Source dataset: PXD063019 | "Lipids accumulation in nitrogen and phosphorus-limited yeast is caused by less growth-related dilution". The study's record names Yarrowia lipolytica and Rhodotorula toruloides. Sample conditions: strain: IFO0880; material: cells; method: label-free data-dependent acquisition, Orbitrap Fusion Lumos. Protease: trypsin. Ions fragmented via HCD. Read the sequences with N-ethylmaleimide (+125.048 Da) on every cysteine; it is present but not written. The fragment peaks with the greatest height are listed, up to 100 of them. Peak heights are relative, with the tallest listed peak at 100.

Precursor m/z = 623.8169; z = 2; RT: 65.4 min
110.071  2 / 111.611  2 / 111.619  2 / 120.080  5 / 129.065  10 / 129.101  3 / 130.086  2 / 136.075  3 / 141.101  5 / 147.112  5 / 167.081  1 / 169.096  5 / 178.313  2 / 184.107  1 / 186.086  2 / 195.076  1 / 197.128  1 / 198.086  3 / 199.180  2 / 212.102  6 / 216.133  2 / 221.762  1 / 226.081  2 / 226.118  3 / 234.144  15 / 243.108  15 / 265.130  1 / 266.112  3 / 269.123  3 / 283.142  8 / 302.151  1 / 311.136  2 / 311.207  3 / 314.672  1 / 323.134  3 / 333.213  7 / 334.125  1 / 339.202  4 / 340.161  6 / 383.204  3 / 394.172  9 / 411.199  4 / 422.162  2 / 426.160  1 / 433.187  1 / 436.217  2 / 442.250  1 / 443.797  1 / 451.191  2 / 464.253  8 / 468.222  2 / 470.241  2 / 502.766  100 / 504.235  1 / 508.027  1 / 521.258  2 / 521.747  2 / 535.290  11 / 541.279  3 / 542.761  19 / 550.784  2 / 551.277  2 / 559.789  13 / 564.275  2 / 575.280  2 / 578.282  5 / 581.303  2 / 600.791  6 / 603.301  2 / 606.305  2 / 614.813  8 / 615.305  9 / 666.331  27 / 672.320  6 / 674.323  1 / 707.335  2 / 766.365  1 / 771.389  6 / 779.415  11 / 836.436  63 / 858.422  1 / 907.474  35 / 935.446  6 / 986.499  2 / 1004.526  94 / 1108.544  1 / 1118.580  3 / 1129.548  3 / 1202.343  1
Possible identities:
1) GANPAGLMAMVSK (near certain)
Formula: C52H91N15O16S2; Error: -1.4 ppm; Explained intensity: 81%; Cleavages seen: 11 of 12; Neutral mass: 1245.619 Da
Peak identities:
- 147.11: y1 +K
- 234.14: y2 +S
- 333.21: y3 +V
- 464.25: y4 +M
- 535.29: y5 +A
- 666.33: y6 +M
- 779.42: y7 +L
- 836.44: y8 +G
- 907.47: y9 +A
- 1004.53: y10 +P
- 502.77: y10++
- 559.79: y11++ +N
- 129.07: b2 +GA
- 243.11: b3 +N
- 340.16: b4 +P
- 411.20: b5 +A
- 468.22: b6 +G
- 581.30: b7 +L
- 129.10: y1-H2O
- 130.09: y1-NH3
- 216.13: y2-H2O
- 550.78: y11-H2O++
- 551.28: y11-NH3++
- 226.08: b3-NH3
- 323.13: b4-NH3
- 394.17: b5-NH3
- 451.19: b6-NH3
- 564.28: b7-NH3
- 383.20: a5
- 614.81: precursor-H2O++
- 615.31: precursor-NH3++
- 141.10: PA-CO internal
- 169.10: PA internal
- 184.11: NP-CO internal
- 186.09: AN internal
- 212.10: NP internal
- 226.12: PAG internal
- 283.14: ANP internal
- 302.15: GLM internal
- 334.13: MAM internal
- 339.20: PAGL internal
- 470.24: PAGLM internal
- 541.28: PAGLMA internal